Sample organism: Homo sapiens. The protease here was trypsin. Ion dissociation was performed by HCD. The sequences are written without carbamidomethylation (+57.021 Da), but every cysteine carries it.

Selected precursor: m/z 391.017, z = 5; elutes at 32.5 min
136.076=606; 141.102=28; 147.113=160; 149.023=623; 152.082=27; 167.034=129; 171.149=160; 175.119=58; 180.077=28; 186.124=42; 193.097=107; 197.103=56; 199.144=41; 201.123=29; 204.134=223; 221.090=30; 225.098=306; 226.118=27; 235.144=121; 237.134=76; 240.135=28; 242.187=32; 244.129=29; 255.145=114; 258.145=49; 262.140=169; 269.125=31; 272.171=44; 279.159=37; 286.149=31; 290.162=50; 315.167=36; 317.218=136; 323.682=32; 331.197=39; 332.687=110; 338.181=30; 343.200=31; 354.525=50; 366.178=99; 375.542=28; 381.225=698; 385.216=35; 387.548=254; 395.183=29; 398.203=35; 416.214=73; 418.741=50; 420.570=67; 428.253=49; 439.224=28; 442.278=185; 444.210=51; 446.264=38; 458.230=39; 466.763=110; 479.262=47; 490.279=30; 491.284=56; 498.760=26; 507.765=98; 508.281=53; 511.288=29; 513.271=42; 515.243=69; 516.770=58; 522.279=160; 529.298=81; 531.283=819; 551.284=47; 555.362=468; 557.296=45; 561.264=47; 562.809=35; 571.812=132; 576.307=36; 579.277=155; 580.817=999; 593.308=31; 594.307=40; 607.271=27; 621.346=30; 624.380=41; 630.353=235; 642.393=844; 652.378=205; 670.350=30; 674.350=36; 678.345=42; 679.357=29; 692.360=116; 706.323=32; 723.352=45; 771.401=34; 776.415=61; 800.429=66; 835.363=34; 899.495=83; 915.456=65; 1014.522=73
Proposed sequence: LKETGYVVERPSTTKDK
Confidence in the match: 0.99
Modifications: none
Calculated monoisotopic mass: 1950.0422 Da
Explained intensity: 38%
Bond coverage: 11 of 16
Source protein: Bcl-2-associated transcription factor 1 (BCLAF1, Q9NYF8)
Measured neutral mass: 1950.049 Da
Assigned peaks:
y1: 147.113
y2: 262.140
y4: 491.284
y6: 679.357
y7: 776.415
y8^2: 466.763
y9^2: 531.283
y9^3: 354.525
y10^2: 580.817
y10^3: 387.548
y11^2: 630.353
y11^3: 420.570
b2: 242.187
b5: 529.298
b6: 692.360
y2-18: 244.129
y9-18^2: 522.279
y10-18^2: 571.812
y11-18^2: 621.346
b5-18: 511.288
b6-18: 674.350
int(TTK): 331.197
int(KETG): 416.214
imm. Y: 136.076